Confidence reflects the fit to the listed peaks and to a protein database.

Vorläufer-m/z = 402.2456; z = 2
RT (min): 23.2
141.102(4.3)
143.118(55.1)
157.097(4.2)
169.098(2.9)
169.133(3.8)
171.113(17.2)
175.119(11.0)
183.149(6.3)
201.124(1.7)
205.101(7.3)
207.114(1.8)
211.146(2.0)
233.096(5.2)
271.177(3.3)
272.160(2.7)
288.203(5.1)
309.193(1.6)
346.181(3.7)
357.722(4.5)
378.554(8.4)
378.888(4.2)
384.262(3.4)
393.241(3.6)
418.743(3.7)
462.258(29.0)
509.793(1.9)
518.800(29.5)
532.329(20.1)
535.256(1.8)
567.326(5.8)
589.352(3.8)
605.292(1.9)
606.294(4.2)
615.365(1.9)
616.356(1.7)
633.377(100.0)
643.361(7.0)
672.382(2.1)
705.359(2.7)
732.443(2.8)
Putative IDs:
- AVTMLIR (confidence 0.99)
Error: +3.9 ppm | Backbone bonds with an ion: 5 of 6 | Stretches of unproven order: M4-L5
Ion assignments: 143.118 a2, 171.113 b2, 175.119 y1, 201.124 internal VT, 205.101 internal TM-CO, 233.096 internal TM, 271.177 y2-NH3, 272.160 b3, 288.203 y2, 346.181 internal TML, 357.722 y6-H2O²⁺, 384.262 y3-NH3, 393.241 precursor-H2O²⁺, 532.329 y4, 615.365 y5-H2O, 616.356 y5-NH3, 633.377 y5, 732.443 y6

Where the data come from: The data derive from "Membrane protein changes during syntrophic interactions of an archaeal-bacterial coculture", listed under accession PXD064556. Organisms in this study: Nitratidesulfovibrio vulgaris str. Hildenborough and Methanococcus maripaludis S2. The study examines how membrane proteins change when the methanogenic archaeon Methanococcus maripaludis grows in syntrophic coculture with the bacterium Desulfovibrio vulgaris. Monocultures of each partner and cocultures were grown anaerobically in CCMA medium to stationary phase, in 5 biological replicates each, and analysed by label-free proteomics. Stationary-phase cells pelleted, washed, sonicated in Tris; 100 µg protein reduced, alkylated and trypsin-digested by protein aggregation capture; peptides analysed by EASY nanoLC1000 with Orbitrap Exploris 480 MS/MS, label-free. The sample: treatment: monoculture; material: whole cells; medium: CCMA medium, anaerobic, 37 °C; time: stationary phase. Protein digestion was performed with trypsin. The fragmentation method was HCD, and the measurements were made on Orbitrap Exploris 480.